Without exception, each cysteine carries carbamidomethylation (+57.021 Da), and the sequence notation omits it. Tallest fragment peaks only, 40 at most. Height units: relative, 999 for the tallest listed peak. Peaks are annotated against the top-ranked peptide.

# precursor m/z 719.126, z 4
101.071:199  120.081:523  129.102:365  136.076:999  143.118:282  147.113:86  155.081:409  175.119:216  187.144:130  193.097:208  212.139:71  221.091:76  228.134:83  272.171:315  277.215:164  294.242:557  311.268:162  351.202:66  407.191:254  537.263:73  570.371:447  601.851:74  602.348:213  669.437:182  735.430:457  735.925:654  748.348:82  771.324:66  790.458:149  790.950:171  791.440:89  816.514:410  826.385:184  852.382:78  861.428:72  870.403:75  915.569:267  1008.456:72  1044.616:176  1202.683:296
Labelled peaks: 101.071 -> immonium Q, 120.081 -> immonium F, 136.076 -> immonium Y, 155.081 -> internal-GP, 175.119 -> y(1), 193.097 -> a(2), 221.091 -> b(2), 228.134 -> internal-VQ, 272.171 -> y(2), 407.191 -> internal-PPPD, 570.371 -> y(5), 601.851 -> y(11)²⁺, 669.437 -> y(6), 735.430 -> y(14)²⁺, 771.324 -> b(8), 790.458 -> y(15)-H2O²⁺, 790.950 -> y(15)-NH3²⁺, 816.514 -> y(7), 852.382 -> b(9)-H2O, 870.403 -> b(9), 915.569 -> y(8), 1044.616 -> y(9), 1202.683 -> y(11)
Putative peptide: YGGPPPDSVYSGVQPGIGTEVFVGKIPR
Match confidence: good
Modifications: none
Calculated mass: 2872.4759 Da
Bond coverage: 12 of 27
Protein's organism: Homo sapiens
Observed mass: 2872.475 Da
Residues the ladder does not order: Y1-G2, G3-S8, Y10-Q14, P15-I17, G18-T19, G24-I26

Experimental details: Sampled organism(s): Homo sapiens. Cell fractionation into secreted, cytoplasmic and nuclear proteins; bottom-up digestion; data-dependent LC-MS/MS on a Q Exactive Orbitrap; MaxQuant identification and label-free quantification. Conditions of this sample: strain: primary human umbilical vein endothelial cells (HUVEC); material: cells; extract: nuclear protein fraction; treatment: untreated control; method: Q Exactive, data-dependent label-free. Proteolytic enzyme: trypsin. Fragmentation | HCD.